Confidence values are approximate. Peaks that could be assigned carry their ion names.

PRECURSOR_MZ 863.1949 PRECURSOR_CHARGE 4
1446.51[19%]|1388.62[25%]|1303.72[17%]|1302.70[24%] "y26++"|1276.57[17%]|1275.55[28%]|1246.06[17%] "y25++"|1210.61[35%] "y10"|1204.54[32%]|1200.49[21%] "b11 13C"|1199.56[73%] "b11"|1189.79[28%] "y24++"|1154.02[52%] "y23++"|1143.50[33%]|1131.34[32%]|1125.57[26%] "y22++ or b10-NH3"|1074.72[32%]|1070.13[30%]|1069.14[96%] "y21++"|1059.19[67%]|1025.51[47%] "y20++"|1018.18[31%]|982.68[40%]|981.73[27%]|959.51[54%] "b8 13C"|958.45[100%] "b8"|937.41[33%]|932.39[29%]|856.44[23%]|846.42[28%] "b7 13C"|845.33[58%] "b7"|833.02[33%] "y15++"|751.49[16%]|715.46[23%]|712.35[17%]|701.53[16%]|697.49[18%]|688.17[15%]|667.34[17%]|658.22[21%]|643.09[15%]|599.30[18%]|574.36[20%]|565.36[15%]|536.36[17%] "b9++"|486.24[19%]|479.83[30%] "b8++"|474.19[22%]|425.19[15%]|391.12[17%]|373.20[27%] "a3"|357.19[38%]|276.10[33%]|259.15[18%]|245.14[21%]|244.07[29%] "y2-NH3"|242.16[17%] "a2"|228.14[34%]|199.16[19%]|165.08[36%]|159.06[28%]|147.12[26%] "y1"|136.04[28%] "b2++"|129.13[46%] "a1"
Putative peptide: RLMEEEGILAGISSGAAVAAALKLQEDESFTNK with an M+1 precursor (confidence 40%); anything else (confidence 60%)
Neutral mass: 3448.750 Da (M+1 peak)

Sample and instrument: Proteolysis: trypsin. Precursors were fragmented using HCD; instrument: Orbitrap Fusion. Fragment m/z values are accurate only to about 0.5.